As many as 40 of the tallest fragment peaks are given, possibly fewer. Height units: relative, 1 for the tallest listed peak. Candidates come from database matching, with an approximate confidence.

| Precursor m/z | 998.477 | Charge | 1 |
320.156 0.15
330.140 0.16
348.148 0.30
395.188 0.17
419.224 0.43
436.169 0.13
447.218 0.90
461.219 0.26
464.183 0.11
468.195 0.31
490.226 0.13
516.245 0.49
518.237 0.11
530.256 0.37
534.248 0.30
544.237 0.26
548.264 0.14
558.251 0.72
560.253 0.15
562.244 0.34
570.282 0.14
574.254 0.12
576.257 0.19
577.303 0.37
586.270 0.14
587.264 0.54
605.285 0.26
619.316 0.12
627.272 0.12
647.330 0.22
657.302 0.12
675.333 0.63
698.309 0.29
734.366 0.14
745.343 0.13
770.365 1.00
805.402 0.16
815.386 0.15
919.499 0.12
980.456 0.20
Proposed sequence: DLPSYVSAF, very strong, 99%
Calculated mass: 997.4757 Da | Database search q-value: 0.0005 | Species: Homo sapiens | Precursor neutral mass: 997.470 Da | Order not fixed by the main ion series: D1-L2, P3-S4, S7-F9
Fragment assignments:
ion	m/z
y5	586.270
y7	770.365
b5	576.257
b6	675.333
b4-H2O	395.188
b5-H2O	558.251
b6-H2O	657.302
b8-H2O	815.386
a5	548.264
precursor-H2O	980.456
internal PSYV	447.218
internal PSYVS	534.248
internal PSYVSA	605.285

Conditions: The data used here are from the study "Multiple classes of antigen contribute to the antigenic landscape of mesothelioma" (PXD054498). Taxonomy: Homo sapiens. The experiment did not involve protease digestion of the sample. Run on Bruker Daltonics timsTOF series.